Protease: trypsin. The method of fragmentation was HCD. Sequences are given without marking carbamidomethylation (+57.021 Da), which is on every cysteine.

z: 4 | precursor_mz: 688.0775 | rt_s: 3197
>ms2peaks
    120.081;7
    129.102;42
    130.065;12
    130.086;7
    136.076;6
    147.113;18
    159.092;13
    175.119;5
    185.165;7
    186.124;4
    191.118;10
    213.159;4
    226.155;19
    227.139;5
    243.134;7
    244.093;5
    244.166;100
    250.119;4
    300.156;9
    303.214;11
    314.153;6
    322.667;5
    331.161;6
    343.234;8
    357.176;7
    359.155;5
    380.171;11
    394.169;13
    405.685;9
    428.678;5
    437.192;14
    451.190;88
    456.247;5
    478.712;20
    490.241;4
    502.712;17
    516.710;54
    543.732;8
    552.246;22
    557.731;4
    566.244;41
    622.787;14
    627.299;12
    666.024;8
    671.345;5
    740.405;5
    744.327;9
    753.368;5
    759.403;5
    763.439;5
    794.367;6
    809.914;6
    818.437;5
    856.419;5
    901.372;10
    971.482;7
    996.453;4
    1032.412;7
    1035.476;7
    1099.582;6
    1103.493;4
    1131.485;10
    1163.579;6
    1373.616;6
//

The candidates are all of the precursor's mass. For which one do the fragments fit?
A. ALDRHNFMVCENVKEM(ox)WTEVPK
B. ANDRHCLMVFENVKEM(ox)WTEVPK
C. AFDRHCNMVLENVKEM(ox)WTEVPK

Select C (AFDRHCNMVLENVKEM(ox)WTEVPK). A count of matched b and y ions gives 11 for A, 10 for B and 21 for C.

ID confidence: 99%
Peak identities: 147.113 = y(1) | 244.166 = y(2) | 343.234 = y(3) | 759.403 = y(6) | 1035.476 = y(8) | 1163.579 = y(9) | 753.368 = y(12)^2+ | 809.914 = y(13)^2+ | 490.241 = b(4) | 627.299 = b(5) | 314.153 = b(5)^2+ | 394.169 = b(6)^2+ | 901.372 = b(7) | 451.190 = b(7)^2+ | 1032.412 = b(8) | 516.710 = b(8)^2+ | 1131.485 = b(9) | 566.244 = b(9)^2+ | 622.787 = b(10)^2+ | 1373.616 = b(11) | 744.327 = b(12)^2+ | 129.102 = y(1)-H2O | 130.086 = y(1)-NH3 | 226.155 = y(2)-H2O | 227.139 = y(2)-NH3 | 971.482 = y(8)-CH4SO | 1099.582 = y(9)-CH4SO | 557.731 = b(9)-NH3^2+ | 191.118 = a(2) | 1103.493 = a(9) | 185.165 = int VL-CO | 213.159 = int VL | 243.134 = int LE | 244.093 = int EN | 357.176 = int LEN | 456.247 = int VLEN | 120.081 = Imm-F | 159.092 = Imm-W